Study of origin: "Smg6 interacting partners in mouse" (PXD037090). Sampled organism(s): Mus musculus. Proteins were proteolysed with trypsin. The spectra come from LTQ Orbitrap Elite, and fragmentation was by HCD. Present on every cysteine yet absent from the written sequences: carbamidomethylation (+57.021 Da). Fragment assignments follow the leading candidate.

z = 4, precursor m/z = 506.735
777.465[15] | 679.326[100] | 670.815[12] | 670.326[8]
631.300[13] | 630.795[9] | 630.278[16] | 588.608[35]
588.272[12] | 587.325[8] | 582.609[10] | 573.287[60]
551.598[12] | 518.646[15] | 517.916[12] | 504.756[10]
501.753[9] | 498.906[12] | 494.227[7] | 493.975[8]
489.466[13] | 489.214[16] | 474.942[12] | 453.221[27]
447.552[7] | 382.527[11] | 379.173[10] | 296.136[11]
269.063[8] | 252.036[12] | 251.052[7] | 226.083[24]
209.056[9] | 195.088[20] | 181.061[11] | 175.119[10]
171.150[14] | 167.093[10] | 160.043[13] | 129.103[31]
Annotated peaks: {"y1 +R": 175.12, "y7++": 504.76, "y8++ +H": 573.29, "y8+++": 382.53, "y9++ +D": 630.80, "y10++ +P": 679.33, "y10+++": 453.22, "y11+++ +H": 498.91, "y12+++ +G": 517.92, "y13+++ +T": 551.60, "y10-H2O++": 670.33, "y10-NH3++": 670.82, "b2-H2O": 226.08, "int GH-CO": 167.09, "int GH": 195.09, "int TGH": 296.14, "y9++ 13C": 631.30}
Rank 1: ENQTGHPDHCYERKPR
ID confidence: 99%
Other contenders: none in contention
Mods: only the fixed ones
Formula: C83H126N30O28S
Theoretical neutral mass: 2022.9079 Da
Intensity explained: 55%
Species: Mus musculus
Order taken from the database: E1-Q3, C10-P15